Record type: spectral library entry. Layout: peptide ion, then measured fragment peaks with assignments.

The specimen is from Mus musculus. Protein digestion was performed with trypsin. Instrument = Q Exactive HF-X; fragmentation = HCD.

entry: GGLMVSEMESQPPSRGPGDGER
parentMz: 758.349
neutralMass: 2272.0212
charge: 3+
Peak m/z,Abundance,Ion
169.097,1,
169.134,1,
171.149,1,
173.128,1,
175.119,12,y1
183.113,2,
200.139,3,a3
203.121,7,
228.134,37,b3
282.182,4,
283.176,14,
327.203,4,
331.179,5,a4
359.175,15,b4
361.183,25,y3
382.245,4,
413.221,3,
426.199,3,
430.248,8,a5
437.229,3,
446.208,2,
458.243,4,b5
554.262,3,y11-NH3(2+)
557.236,2,
562.776,19,y11(2+)
608.795,4,
626.807,3,y12(2+)
670.319,15,y13(2+)
687.304,3,y7
800.362,26,y15(2+)
864.883,20,y16(2+)
908.399,100,y17(2+)
957.935,46,y18(2+)
1023.455,12,y19(2+)
1064.569,3,
1079.523,6,
1107.518,6,y11-NH3
1144.499,1,
1216.619,1,
1239.538,1,
1257.575,1,
1455.617,6,
1554.677,3,
1556.671,1,
Est. probability: 99%